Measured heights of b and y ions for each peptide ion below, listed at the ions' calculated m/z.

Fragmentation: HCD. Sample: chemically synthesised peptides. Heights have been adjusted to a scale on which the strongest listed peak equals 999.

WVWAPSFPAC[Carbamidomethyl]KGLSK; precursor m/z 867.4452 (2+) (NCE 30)
147.113 17 y_1
234.145 26 y_2
286.155 504 b_2
404.250 27 y_4
430.737 26 y_8++
472.234 279 b_3
504.271 68 y_9++
532.345 22 y_5
543.271 310 b_4
596.313 535 y_11++
631.832 85 y_12++
692.376 38 y_6
724.871 137 y_13++
774.406 19 y_14++
860.466 430 y_8
971.477 151 b_8
1007.534 114 y_9
1094.566 95 y_10
1191.619 999 y_11
1262.656 243 y_12
1448.735 144 y_13

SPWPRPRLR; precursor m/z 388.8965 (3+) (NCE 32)
175.119 781 y_1
185.092 208 b_2
271.182 112 y_4++
288.203 119 y_2
349.233 34 y_5++
397.759 999 y_6++
490.799 671 y_7++
539.325 256 y_8++
541.357 128 y_4

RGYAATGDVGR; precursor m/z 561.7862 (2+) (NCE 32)
175.119 127 y_1
214.130 11 b_2
232.140 17 y_2
310.661 4 b_6++
331.209 999 y_3
377.193 11 b_3
396.685 6 b_8++
446.236 5 y_4
448.230 14 b_4
503.257 21 y_5
519.267 36 b_5
604.305 29 y_6
620.315 20 b_6
675.342 40 y_7
677.337 19 b_7
746.379 38 y_8
792.363 966 b_8
891.432 65 b_9
909.442 31 y_9
948.453 82 b_10
966.464 149 y_10

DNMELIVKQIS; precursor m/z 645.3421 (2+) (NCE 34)
106.050 236 y_1
219.134 181 y_2
230.077 999 b_2
347.193 68 y_3
361.118 227 b_3
475.287 378 y_4
490.160 269 b_4
536.279 12 b_9++
574.356 181 y_5
592.821 17 b_10++
603.244 277 b_5
687.440 111 y_6
716.328 164 b_6
800.524 93 y_7
815.397 86 b_7
929.567 34 y_8
1060.607 27 y_9
1071.550 176 b_9

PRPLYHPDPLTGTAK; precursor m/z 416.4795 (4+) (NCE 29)
147.113 156 y_1
218.150 71 y_2
239.137 35 y_5++
254.161 46 b_2
319.198 55 y_3
326.171 112 b_8+++
344.205 34 y_7++
376.219 226 y_4
382.714 112 b_6++
431.240 24 b_7++
450.245 28 y_9++
477.267 417 y_5
488.754 999 b_8++
537.280 485 b_9++
593.822 113 b_10++
627.361 78 b_5
644.346 50 b_11++
687.404 40 y_7
764.420 88 b_6
976.500 24 b_8

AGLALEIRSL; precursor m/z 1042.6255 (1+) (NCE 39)
129.066 14 b_2
219.134 55 y_2
242.150 999 b_3
313.187 734 b_4
375.235 328 y_3
426.271 220 b_5
488.319 514 y_4
555.314 255 b_6
617.362 86 y_5
668.398 37 b_7
730.446 42 y_6
801.483 48 y_7
824.499 176 b_8
911.531 65 b_9

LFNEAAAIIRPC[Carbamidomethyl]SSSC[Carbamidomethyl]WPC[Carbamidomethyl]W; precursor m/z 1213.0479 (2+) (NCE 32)
261.160 42 b_2
365.128 303 y_2
375.203 35 b_3
462.181 999 y_3
504.245 37 b_4
575.282 32 b_5
646.320 45 b_6
648.260 77 y_4
717.357 73 b_7
830.441 32 b_8
1099.626 246 b_10
1326.470 45 y_10
1356.709 32 b_12
1482.571 195 y_11
1595.655 173 y_12
1617.805 52 b_15
1708.739 92 y_13
1777.836 118 b_16
1779.776 118 y_14
1850.813 84 y_15
1921.851 36 y_16
1963.915 263 b_17

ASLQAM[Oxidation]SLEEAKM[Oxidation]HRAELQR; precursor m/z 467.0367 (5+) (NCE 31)
159.076 269 b_2
175.119 203 y_1
272.160 40 b_3
386.725 90 y_6++
395.549 44 y_9+++
400.219 242 b_4
416.262 108 y_3
419.228 223 y_10+++
455.254 295 y_7++
462.242 117 y_11+++
471.256 294 b_5
505.256 454 y_12+++
528.772 278 y_8++
542.951 270 y_13+++
545.304 104 y_4
571.962 752 y_14+++
592.819 200 y_9++
616.341 117 y_5
618.292 31 b_6
620.973 147 y_15+++
628.338 506 y_10++
644.652 197 y_16+++
677.000 31 b_18+++
687.339 63 y_17+++
692.859 758 y_11++
705.324 110 b_7
757.381 999 y_12++
813.923 227 y_13++
857.439 413 y_14++
930.956 42 y_15++
958.454 23 b_17++

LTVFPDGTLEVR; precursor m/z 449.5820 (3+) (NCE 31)
175.119 485 y_1
215.139 999 b_2
274.187 983 y_2
314.207 63 b_3
403.230 555 y_3
443.735 110 y_8++
516.314 130 y_4
674.383 88 y_6
789.410 77 y_7
886.463 72 y_8

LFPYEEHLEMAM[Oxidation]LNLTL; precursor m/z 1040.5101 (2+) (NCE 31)
132.102 92 y_1
261.160 800 b_2
346.234 122 y_3
645.297 97 b_10++
650.318 118 b_5
680.816 678 b_11++
754.333 242 b_12++
779.361 281 b_6
867.897 147 b_14++
916.420 418 b_7
924.439 154 b_15++
1158.547 851 b_9
1289.587 523 b_10
1360.624 999 b_11
1507.660 511 b_12
1620.744 146 b_13
1734.787 209 b_14